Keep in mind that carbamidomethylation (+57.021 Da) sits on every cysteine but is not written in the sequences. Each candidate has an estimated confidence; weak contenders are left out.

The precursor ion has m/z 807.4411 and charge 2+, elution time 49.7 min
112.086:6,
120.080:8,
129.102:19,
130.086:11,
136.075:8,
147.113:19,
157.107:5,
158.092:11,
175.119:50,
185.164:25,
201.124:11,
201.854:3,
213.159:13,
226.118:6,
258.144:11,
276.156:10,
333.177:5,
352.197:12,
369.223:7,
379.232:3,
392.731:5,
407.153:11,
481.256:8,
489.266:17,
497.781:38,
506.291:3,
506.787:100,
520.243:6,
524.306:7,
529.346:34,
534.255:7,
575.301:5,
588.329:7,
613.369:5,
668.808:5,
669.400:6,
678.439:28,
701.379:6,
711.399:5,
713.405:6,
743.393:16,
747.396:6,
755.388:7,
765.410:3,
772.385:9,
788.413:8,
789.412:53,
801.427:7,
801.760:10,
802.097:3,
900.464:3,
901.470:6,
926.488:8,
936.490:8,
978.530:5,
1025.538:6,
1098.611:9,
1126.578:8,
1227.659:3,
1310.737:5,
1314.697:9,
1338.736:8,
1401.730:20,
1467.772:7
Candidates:
#1 LVSSETQRPQLVEK (probable, 90%)
Modified residues: none
Monoisotopic mass: 1612.8784 Da
Error: -6.7 ppm
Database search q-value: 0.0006
From protein: Nondiscriminating glutamyl-tRNA synthetase EARS2, mitochondrial (Ears2, Q9CXJ1)
Fragment assignments: imm R-NH3 112.086, y1-H2O 129.102, y1-NH3 130.086, y1 147.113, a2 185.164, b2 213.159, y2-H2O 258.144, y2 276.156, b8 901.470, y9 1098.611, b10 1126.578, y10 1227.659, a12 1310.737, y11 1314.697, b12 1338.736, y12 1401.730, b13 1467.772

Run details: Taxon: Mus musculus. Conditions of this sample: genotype: wild type. Proteins were subjected to digestion with trypsin. Spectra were acquired by HCD fragmentation; the instrument was Q Exactive Plus.